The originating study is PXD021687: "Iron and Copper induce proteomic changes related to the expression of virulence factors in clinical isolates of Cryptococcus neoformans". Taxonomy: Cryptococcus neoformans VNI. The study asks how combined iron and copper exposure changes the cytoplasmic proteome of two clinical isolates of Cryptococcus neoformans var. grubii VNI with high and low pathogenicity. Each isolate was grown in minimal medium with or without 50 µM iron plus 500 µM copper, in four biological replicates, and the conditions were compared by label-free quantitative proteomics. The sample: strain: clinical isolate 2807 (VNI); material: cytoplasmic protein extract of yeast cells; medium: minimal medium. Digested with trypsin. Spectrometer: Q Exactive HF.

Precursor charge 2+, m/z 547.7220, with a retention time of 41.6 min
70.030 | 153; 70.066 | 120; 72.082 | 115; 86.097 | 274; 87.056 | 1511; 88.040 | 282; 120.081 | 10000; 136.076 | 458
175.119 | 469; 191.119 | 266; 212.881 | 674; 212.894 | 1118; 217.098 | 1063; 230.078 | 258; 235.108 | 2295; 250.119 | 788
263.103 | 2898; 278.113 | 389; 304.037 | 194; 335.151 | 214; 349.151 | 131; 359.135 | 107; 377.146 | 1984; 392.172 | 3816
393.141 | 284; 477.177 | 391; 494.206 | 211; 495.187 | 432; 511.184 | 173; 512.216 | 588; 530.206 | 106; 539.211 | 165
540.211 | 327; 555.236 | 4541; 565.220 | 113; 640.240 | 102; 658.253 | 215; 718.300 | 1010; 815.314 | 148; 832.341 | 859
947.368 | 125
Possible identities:
1. FDNYYGC[+57.0215]R	99%
Mods: carbamidomethylation on C7; Error: +0.7 ppm; Bond coverage: 7 of 7; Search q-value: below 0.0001; From protein: Adenosylhomocysteinase (CNAG_00886, J9VRJ9); Protein positions: 188-195; Species: Cryptococcus neoformans; Precursor neutral mass: 1093.429 Da
Peak assignments:
87.056,N immonium
88.040,D immonium
120.081,F immonium
136.076,Y immonium
175.119,y1
230.078,internal-DN
235.108,a2
250.119,internal-NY-CO
263.103,b2
278.113,internal-NY
335.151,y2
349.151,a3
359.135,b3-H2O
377.146,b3
392.172,y3
393.141,internal-DNY
512.216,a4
539.211,parent-NH3^2+
540.211,b4
555.236,y4
718.300,y5
815.314,y6-NH3
832.341,y6
947.368,y7